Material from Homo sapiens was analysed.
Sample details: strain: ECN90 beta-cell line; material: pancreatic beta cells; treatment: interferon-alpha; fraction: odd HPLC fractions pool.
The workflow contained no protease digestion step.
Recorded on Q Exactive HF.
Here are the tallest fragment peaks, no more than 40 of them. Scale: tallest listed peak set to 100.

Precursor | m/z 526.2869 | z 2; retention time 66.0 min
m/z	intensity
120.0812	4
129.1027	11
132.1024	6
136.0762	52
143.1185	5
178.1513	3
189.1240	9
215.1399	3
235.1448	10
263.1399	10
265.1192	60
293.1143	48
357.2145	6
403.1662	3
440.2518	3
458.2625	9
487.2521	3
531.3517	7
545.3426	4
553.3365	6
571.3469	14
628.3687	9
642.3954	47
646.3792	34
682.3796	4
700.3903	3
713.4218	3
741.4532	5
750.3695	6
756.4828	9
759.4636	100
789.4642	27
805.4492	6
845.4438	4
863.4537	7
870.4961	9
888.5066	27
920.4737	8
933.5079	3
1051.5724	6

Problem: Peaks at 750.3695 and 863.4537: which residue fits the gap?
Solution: Gap: 113.0842 | Match: leucine or isoleucine (L/I) | Residue mass: 113.0841

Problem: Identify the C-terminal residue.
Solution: L/I = leucine or isoleucine.

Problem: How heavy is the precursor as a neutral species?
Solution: 1050.559 Da, where the mass equals 2 times (m/z − 1.00728).

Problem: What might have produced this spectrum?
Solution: {"YEIDKTLGI": "high, 99%"}

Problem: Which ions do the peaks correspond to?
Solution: 759.4636 (y7); 265.1192 (a2); 136.0762 (imm. Y); 293.1143 (b2); 646.3792 (y6); 888.5066 (y8); 870.4961 (y8-H2O); 189.1240 (y2); 628.3687 (y6-H2O); 458.2625 (IDKT internal); 920.4737 (b8); 531.3517 (y5); 863.4537 (b7); 1051.5724 (prec); 750.3695 (b6); 357.2145 (IDK internal); 132.1024 (y1); 741.4532 (y7-H2O); 845.4438 (b7-H2O); 215.1399 (TL internal)

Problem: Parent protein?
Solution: Isoleucine--tRNA ligase, cytoplasmic (IARS1, P41252), residues 94 to 102.